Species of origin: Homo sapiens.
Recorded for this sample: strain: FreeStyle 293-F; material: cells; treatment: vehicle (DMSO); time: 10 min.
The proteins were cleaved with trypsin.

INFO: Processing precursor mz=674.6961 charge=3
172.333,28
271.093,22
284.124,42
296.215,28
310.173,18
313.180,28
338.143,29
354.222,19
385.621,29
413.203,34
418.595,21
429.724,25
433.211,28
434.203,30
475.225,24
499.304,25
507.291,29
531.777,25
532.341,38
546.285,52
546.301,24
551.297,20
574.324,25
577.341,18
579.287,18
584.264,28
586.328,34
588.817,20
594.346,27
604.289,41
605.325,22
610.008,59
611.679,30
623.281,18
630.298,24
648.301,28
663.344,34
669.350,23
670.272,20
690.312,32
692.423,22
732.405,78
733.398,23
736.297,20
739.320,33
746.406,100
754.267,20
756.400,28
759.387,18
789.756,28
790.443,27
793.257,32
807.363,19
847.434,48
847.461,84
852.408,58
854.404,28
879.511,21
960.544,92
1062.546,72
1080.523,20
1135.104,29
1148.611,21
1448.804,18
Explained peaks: 433.211 (y3 +EER), 546.285 (y4 +L), 746.406 (y6 +SL), 847.461 (y7 +T), 960.544 (y8 +L), 579.287 (b5), 739.320 (b6 +C(+57.02)), 852.408 (b7 +I), 475.225 (b8^2+ +P), 1062.546 (b9 +L), 531.777 (b9^2+), 577.341 (y10-17^2+), 551.297 (a5)
Best match: (+57.02)-IAAEHC(+57.02)IPLLTSLLEER
Probability correct: 40%
Lower-ranked matches: IAAEH(+57.02)C(+57.02)IPLLTSLLEER 20%; IAAE(+57.02)HC(+57.02)IPLLTSLLEER 5%
Precursor neutral mass: 2021.066 Da